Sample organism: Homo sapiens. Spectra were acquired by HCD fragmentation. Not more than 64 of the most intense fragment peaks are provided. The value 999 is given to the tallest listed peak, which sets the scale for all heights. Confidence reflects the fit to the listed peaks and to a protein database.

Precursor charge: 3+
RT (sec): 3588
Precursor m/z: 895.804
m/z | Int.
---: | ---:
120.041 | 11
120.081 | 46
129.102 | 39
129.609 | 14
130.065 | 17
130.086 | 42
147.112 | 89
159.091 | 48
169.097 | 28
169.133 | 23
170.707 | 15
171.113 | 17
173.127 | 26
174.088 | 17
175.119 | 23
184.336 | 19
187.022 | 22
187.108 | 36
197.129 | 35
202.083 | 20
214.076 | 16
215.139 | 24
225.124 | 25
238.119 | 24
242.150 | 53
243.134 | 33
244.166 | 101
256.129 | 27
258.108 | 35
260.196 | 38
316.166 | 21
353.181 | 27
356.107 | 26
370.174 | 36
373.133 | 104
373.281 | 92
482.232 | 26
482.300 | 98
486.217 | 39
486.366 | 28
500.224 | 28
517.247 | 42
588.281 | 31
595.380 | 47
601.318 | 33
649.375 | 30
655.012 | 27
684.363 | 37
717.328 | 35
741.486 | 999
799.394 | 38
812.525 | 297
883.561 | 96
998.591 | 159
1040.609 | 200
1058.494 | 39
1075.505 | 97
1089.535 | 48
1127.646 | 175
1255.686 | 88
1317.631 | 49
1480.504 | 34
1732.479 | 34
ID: NSPAFAESSLALEIQEDAAPGTLLIK - 99%
Elemental formula: C119H193N29O41
Calculated monoisotopic mass: 2684.3909 Da
Order taken from the database: N1-S2, P3-A4, S8-A11, L12-E13, P20-T22
Fragment assignments:
120.081  imm(F)
129.102  y1-H2O
130.086  y1-NH3
147.112  y1
169.097  internal PA
174.088  a2
197.129  internal TL-H2O
202.083  b2
215.139  internal TL
225.124  internal LE-H2O
238.119  internal SPA-H2O
242.150  internal IQ
243.134  internal LE
256.129  internal SPA
258.108  internal QE
260.196  y2
316.166  internal PAF
370.174  b4
373.133  internal QED
373.281  y3
482.300  internal PGTLL
486.217  internal IQED
486.366  y4
517.247  b5
588.281  b6
595.380  internal PGTLLI
717.328  b7
741.486  y7
812.525  y8
883.561  y9
998.591  y10
1058.494  b11-NH3
1075.505  b11
1127.646  y11
1255.686  y12
1317.631  b13